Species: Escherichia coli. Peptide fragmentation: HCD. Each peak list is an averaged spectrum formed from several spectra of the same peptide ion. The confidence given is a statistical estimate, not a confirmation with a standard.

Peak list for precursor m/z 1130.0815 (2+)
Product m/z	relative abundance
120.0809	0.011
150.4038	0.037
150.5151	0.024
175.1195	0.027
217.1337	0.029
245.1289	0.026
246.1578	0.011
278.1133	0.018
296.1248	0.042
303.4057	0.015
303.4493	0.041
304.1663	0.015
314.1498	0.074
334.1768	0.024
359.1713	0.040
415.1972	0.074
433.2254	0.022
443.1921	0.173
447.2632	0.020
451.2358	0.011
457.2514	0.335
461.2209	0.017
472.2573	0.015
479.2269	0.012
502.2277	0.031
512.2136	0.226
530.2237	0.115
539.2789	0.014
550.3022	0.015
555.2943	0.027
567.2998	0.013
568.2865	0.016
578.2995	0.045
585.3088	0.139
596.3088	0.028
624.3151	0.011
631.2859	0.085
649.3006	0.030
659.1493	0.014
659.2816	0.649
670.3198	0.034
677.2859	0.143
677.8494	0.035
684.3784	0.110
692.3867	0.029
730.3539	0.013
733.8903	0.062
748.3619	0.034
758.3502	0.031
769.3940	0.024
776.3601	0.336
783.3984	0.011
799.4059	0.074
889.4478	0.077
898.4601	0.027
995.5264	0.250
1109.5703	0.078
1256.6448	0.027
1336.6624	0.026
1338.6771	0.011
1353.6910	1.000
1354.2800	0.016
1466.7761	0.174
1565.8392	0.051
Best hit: QSPFSFVLPFNP(me2)ADVQPNAR [secure]
PTMs: dimethylation on P12
Formula: C105H155N27O29
Theoretical neutral mass: 2258.1484 Da
Intensity explained: 65%
Stretches of unproven order: Q1-F6, P12-A13, P17-N18
Assignments: 175.1195 (y1); 246.1578 (y2); 457.2514 (y4); 585.3088 (y5); 684.3784 (y6); 799.4059 (y7); 995.5264 (y9); 1109.5703 (y10); 555.2943 (y10^2+); 1256.6448 (y11); 1353.6910 (y12); 1466.7761 (y13); 733.8903 (y13^2+); 1565.8392 (y14); 568.2865 (y5-17); 1336.6624 (y12-17); 296.1248 (b3-17); 443.1921 (b4-17); 530.2237 (b5-17); 776.3601 (b7-17); 889.4478 (b8-17); 217.1337 (internal PF-28); 245.1289 (internal PF); 334.1768 (internal SFV); 359.1713 (internal PFN); 447.2632 (internal SFVL); 472.2573 (internal LPFN); 479.2269 (internal PFSF); 539.2789 (internal P(me2)ADVQ); 578.2995 (internal PFSFV); 670.3198 (internal PFNP(me2)AD); 120.0809 (F immonium)